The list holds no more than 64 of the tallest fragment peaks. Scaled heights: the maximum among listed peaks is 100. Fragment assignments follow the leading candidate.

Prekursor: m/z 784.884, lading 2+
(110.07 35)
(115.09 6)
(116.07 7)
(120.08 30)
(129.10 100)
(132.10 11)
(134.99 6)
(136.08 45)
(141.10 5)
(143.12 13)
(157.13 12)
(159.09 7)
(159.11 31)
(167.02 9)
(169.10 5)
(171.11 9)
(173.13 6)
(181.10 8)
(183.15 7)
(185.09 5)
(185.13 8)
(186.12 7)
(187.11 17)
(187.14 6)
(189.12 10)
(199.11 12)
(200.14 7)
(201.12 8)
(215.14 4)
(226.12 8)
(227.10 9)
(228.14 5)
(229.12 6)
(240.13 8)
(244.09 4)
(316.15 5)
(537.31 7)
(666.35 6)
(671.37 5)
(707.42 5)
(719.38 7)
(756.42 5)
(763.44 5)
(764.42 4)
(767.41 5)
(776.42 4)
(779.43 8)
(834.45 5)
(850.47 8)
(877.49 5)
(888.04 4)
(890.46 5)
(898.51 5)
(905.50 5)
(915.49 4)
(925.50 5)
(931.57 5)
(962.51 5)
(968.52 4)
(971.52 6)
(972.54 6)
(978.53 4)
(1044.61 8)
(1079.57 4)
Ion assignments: 132.10 y1, 136.08 immonium Y, 159.11 a2, 169.10 b2-H2O, 187.11 b2, 228.14 y2-H2O, 229.12 y2-NH3, 316.15 b3, 537.31 y4, 666.35 y5, 779.43 y6, 850.47 y7, 978.53 y8, 1079.57 y9
ID: SVECATQALEKYNI (confidence 0.99)
PTMs: none
Calculated mass: 1567.7552 Da
Protein match: Dynein light chain 1, cytoplasmic (DYNLL1, P63167)
Stretches of unproven order: S1-V2, C4-A5, K11-N13

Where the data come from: Organisms in this study: Escherichia coli and Homo sapiens. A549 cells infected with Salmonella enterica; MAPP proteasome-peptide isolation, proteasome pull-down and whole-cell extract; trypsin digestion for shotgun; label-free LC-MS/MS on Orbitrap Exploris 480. Sample conditions: strain: A549; material: cells. The peptides under study were measured in the absence of a protease digestion step. Fragmentation was carried out by HCD, with Orbitrap Exploris 480 as the instrument.